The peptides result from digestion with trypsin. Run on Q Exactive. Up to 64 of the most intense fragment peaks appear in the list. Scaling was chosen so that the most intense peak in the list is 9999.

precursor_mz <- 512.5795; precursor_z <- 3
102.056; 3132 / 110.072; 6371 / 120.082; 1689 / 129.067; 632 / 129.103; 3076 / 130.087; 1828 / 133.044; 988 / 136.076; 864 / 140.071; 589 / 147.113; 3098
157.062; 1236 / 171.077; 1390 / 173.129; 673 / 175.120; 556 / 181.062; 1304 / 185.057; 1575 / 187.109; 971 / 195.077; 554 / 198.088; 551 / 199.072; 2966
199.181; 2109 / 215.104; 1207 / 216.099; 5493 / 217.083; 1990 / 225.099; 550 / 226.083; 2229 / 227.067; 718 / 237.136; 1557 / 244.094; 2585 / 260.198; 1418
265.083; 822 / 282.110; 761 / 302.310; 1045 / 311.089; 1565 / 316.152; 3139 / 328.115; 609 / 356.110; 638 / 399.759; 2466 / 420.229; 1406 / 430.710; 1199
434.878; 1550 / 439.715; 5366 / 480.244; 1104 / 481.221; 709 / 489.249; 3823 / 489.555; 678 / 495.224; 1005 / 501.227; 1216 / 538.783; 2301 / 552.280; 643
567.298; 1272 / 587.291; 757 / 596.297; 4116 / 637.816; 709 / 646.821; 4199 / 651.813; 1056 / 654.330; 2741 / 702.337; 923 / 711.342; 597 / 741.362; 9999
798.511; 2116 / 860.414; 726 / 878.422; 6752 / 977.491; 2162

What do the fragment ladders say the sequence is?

The precursor has m/z 512.5795 and charge 3+, which gives a neutral mass of 1534.717 Da.

From a start of water plus a proton (19.018), the y ions read from the C-terminal end:
y1 147.113: +128.095 = K
y2 260.198: +113.085 = L/I
y3 420.229: +160.031 = C(+57.02)
y4 567.298: +147.069 = F
y5 654.330: +87.032 = S
y6 741.362: +87.032 = S
y7 878.422: +137.060 = H
y8 977.491: +99.069 = V
Taking the last y ion from MH+ leaves 558.23 = a stretch of undetermined residues

Reading, N- to C-terminus: [558.23 Da]VHSSFC[Carbamidomethyl]LK (unresolved stretches are given as masses). Any L could be I.

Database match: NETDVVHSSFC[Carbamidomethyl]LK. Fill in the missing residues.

NETDV accounts for the 558.23 gap (calc. 558.229).
Whole peptide: calculated 1534.709 Da, measured 1534.717.

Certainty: 99%
Interpreted peaks:
imm. E	102.056
imm. H	110.072
imm. F	120.082
y1-H2O	129.103
y1-NH3	130.087
imm. C(cam)	133.044
y1	147.113
int. DV-CO	187.109
int. TD-H2O	199.072
int. DV	215.104
a2	216.099
int. TD	217.083
int. HS	225.099
b2-H2O	226.083
b2-NH3	227.067
int. VH	237.136
b2	244.094
y2	260.198
int. TDV	316.152
b3-NH3	328.115
y3	420.229
y7-H2O++	430.710
y7++	439.715
y8-H2O++	480.244
y8++	489.249
y9++	538.783
y4	567.298
y10-H2O++	587.291
y10++	596.297
y11-H2O++	637.816
y11++	646.821
y5	654.330
y12-H2O++	702.337
y12++	711.342
y6	741.362
y7-H2O	860.414
y7	878.422
y8	977.491